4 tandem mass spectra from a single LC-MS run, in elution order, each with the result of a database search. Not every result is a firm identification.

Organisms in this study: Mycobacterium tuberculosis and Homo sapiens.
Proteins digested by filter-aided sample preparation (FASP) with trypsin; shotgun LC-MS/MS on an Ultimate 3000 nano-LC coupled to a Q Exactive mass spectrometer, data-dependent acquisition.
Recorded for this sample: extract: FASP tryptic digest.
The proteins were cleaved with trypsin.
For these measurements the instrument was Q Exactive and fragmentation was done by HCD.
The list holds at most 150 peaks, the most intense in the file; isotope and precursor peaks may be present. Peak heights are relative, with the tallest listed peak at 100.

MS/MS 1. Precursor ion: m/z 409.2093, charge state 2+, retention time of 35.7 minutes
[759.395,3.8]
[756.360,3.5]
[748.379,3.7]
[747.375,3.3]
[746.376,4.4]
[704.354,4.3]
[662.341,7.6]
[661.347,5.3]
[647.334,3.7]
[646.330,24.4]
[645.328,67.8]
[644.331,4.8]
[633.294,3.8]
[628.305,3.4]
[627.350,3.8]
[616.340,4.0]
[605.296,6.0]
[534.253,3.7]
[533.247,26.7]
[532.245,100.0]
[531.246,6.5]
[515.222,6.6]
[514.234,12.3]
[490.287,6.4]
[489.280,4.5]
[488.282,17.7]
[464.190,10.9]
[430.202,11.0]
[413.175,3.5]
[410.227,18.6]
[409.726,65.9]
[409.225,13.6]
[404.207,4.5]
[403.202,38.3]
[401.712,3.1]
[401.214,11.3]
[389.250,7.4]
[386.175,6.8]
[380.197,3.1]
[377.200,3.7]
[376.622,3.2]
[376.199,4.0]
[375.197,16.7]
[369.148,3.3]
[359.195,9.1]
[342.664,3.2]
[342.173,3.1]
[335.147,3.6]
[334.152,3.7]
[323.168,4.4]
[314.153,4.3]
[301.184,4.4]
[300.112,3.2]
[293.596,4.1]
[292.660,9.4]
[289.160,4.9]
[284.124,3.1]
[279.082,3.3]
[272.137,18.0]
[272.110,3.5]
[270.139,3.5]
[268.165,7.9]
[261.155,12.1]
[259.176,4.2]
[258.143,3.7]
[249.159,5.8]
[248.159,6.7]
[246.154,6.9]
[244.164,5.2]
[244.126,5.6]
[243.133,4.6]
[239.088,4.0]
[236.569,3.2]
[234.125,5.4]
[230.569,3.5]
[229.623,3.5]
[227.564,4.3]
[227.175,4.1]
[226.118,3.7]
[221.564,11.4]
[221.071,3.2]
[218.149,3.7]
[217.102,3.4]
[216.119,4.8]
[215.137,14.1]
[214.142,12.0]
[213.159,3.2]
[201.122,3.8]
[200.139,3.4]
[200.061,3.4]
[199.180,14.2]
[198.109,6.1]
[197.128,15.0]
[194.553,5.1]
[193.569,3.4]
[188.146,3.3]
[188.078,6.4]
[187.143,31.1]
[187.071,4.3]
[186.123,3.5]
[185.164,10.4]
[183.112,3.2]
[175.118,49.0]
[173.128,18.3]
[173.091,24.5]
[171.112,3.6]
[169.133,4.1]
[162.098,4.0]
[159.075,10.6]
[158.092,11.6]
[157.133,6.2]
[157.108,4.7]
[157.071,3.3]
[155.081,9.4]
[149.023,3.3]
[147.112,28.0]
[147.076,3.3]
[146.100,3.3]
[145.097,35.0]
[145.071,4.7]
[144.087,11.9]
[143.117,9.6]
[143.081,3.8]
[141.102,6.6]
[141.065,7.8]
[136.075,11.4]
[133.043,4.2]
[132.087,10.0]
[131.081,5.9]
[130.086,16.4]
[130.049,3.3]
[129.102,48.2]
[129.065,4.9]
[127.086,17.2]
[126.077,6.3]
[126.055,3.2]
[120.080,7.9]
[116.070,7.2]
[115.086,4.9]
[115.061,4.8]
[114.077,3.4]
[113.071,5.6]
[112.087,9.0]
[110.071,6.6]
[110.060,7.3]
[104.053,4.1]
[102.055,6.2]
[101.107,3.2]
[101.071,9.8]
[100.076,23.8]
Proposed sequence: ATIENNR, 99%
What each peak is:
| m/z | ion |
|---|---|
| 102.055 | imm(E) |
| 112.087 | imm(R-NH3) |
| 145.097 | a(2) |
| 146.100 | a(2) isotope |
| 155.081 | b(2)-H2O |
| 157.108 | y(1)-H2O |
| 158.092 | y(1)-NH3 |
| 173.091 | b(2) |
| 175.118 | y(1) |
| 268.165 | b(3)-H2O |
| 272.137 | y(2)-NH3 |
| 289.160 | y(2) |
| 323.168 | y(5)++ |
| 386.175 | y(3)-NH3 |
| 403.202 | y(3) |
| 404.207 | y(3) isotope |
| 514.234 | y(4)-H2O |
| 515.222 | y(4)-NH3 |
| 532.245 | y(4) |
| 533.247 | y(4) isotope |
| 534.253 | y(4) 2nd isotope |
| 628.305 | y(5)-NH3 |
| 645.328 | y(5) |
| 646.330 | y(5) isotope |
| 647.334 | y(5) 2nd isotope |
| 746.376 | y(6) |
| 747.375 | y(6) isotope |

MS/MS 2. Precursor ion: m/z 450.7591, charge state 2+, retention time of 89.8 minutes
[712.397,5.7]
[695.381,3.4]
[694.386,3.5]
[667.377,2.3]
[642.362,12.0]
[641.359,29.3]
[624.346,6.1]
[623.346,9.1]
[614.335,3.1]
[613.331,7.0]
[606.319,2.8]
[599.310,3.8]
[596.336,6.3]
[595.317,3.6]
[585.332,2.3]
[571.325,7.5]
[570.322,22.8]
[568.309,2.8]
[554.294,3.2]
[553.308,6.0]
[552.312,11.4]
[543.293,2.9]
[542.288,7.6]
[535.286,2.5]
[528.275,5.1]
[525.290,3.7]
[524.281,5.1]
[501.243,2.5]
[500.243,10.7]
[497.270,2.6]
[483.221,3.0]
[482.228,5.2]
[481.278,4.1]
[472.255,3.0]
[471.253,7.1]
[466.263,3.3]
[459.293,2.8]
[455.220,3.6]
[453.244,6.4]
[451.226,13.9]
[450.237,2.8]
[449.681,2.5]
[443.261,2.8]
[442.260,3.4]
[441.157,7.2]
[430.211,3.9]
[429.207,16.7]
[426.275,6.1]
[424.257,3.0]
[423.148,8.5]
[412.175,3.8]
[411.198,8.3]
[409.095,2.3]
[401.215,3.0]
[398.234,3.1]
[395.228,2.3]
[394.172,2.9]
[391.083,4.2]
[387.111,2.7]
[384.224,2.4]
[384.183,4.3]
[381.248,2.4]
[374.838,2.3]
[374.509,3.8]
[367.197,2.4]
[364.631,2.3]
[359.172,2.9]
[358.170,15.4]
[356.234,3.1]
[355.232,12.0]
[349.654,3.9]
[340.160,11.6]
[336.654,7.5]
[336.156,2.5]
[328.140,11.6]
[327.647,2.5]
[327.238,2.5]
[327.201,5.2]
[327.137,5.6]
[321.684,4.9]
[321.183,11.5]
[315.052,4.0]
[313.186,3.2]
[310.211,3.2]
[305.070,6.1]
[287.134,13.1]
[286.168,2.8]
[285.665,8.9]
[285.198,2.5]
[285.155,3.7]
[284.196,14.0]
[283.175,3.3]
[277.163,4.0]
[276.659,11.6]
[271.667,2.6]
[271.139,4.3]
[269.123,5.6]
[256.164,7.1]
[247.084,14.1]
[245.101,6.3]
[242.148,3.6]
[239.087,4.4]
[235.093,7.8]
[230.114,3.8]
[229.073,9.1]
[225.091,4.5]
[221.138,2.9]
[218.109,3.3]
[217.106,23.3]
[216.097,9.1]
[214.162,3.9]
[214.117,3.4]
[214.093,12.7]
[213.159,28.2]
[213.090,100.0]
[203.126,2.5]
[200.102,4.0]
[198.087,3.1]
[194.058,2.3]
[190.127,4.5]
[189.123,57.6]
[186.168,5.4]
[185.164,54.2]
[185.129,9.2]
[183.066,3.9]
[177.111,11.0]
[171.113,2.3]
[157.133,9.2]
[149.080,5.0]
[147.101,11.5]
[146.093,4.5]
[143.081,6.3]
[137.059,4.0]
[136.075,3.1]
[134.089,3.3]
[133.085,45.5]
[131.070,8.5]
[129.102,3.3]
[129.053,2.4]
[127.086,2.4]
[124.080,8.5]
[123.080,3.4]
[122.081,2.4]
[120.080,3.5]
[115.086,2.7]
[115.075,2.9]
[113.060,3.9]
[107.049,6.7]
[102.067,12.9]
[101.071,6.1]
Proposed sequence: none found

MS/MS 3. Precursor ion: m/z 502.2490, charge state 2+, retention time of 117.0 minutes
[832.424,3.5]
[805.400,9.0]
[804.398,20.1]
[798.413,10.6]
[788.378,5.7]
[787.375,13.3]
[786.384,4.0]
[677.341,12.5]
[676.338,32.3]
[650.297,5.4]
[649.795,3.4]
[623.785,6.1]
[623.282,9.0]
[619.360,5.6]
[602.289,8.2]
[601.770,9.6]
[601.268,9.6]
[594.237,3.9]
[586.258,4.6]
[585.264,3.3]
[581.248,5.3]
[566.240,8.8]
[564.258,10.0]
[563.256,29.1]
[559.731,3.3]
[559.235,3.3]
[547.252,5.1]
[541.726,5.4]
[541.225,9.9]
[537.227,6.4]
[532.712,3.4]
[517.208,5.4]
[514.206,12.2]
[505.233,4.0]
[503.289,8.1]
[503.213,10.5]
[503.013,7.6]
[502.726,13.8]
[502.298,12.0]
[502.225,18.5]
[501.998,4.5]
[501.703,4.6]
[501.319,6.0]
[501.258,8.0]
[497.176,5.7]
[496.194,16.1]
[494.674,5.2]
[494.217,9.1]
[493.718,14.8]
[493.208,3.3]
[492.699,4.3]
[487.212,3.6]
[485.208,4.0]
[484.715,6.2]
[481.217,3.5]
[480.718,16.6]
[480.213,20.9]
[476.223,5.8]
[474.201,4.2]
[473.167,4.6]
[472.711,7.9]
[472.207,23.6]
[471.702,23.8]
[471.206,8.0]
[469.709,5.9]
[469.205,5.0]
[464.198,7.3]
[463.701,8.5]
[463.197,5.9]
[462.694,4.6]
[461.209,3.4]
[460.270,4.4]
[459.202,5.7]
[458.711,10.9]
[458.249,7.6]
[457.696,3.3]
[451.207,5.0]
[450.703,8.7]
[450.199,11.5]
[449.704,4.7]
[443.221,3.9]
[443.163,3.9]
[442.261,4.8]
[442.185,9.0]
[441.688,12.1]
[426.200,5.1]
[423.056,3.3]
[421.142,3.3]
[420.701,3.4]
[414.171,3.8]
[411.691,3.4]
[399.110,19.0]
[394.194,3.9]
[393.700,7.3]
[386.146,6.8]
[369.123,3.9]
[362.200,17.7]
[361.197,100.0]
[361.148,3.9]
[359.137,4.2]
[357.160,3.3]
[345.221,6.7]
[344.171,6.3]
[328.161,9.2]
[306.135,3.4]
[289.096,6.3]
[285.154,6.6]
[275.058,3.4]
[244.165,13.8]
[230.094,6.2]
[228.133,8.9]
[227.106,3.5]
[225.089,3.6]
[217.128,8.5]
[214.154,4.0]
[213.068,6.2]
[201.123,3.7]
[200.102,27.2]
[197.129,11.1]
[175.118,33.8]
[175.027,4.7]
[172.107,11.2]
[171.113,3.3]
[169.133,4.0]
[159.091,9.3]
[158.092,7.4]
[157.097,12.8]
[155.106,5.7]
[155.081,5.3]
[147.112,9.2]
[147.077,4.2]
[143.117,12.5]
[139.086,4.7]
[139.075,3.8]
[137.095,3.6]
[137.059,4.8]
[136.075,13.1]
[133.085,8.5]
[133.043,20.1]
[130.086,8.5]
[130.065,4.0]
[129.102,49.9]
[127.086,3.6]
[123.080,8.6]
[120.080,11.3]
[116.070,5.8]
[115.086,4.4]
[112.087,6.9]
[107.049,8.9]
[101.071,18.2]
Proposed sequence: (+43.01)-GVQLSDWR, 85% / another sequence or form, 15%
What each peak is:
| m/z | ion |
|---|---|
| 101.071 | imm(Q) |
| 112.087 | imm(R-NH3) |
| 158.092 | y(1)-NH3 |
| 159.091 | imm(W) |
| 172.107 | a(2) |
| 175.118 | y(1) |
| 200.102 | b(2) |
| 328.161 | b(3) |
| 344.171 | y(2)-NH3 |
| 361.197 | y(2) |
| 362.200 | y(2) isotope |
| 393.700 | y(6)-H2O++ |
| 459.202 | y(3)-NH3 |
| 476.223 | y(3) |
| 502.225 | int LSDW |
| 563.256 | y(4) |
| 564.258 | y(4) isotope |
| 676.338 | y(5) |
| 677.341 | y(5) isotope |
| 786.384 | y(6)-H2O |
| 787.375 | y(6)-NH3 |
| 788.378 | y(6)-NH3 isotope |
| 804.398 | y(6) |
| 805.400 | y(6) isotope |

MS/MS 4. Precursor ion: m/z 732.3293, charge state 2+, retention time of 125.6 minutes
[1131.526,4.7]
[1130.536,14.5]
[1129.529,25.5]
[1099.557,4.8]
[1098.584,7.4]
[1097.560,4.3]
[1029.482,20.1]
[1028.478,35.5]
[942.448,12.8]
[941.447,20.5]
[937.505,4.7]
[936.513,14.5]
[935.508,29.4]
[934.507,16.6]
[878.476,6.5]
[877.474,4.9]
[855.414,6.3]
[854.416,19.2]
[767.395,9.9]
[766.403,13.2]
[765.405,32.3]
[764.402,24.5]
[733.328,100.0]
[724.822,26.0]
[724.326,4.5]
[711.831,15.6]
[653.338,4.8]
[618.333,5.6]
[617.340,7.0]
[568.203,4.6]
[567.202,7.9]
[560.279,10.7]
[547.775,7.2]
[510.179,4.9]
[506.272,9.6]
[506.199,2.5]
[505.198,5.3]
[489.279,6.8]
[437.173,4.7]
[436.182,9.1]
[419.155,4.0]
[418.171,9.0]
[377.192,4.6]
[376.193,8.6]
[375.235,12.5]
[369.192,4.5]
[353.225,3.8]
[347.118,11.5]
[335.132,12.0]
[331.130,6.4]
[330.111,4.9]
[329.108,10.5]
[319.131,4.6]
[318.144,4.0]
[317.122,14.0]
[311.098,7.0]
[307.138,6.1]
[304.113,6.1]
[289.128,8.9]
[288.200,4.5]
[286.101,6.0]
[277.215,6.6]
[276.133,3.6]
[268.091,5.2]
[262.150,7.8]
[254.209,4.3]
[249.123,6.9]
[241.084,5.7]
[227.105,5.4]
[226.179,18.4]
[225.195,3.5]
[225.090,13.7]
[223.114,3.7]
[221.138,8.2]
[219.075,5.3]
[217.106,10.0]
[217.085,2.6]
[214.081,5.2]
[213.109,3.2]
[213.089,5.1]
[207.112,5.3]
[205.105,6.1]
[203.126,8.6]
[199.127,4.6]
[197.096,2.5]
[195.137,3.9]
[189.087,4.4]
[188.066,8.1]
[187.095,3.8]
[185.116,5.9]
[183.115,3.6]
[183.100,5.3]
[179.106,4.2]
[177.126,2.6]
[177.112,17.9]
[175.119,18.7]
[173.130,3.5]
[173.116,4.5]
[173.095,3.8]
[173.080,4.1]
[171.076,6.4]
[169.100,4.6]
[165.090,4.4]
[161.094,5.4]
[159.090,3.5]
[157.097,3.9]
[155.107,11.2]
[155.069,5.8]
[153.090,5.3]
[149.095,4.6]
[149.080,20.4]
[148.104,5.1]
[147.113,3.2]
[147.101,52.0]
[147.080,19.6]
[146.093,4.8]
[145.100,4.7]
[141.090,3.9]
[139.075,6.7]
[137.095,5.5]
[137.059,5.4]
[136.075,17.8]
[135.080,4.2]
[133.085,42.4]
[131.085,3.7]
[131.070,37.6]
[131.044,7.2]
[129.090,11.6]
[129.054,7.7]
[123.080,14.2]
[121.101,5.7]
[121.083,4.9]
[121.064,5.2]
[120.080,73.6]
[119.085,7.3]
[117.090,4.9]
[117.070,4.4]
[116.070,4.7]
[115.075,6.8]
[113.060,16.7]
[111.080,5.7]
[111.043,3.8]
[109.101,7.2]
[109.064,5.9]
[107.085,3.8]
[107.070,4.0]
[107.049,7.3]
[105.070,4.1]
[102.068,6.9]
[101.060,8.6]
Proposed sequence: (+43.01)-GSFTSSSNFMSIR, 85% / another sequence or form, 15%
What each peak is:
| m/z | ion |
|---|---|
| 120.080 | imm(F) |
| 121.083 | imm(F) isotope |
| 175.119 | y(1) |
| 188.066 | b(2) |
| 288.200 | y(2) |
| 307.138 | a(3) |
| 317.122 | b(3)-H2O |
| 335.132 | b(3) |
| 375.235 | y(3) |
| 418.171 | b(4)-H2O |
| 436.182 | b(4) |
| 505.198 | b(5)-H2O |
| 506.199 | b(5)-H2O isotope |
| 506.272 | y(4) |
| 653.338 | y(5) |
| 767.395 | y(6) |
| 854.416 | y(7) |
| 855.414 | y(7) isotope |
| 941.447 | y(8) |
| 942.448 | y(8) isotope |
| 1028.478 | y(9) |
| 1029.482 | y(9) isotope |
| 1129.529 | y(10) |
| 1130.536 | y(10) isotope |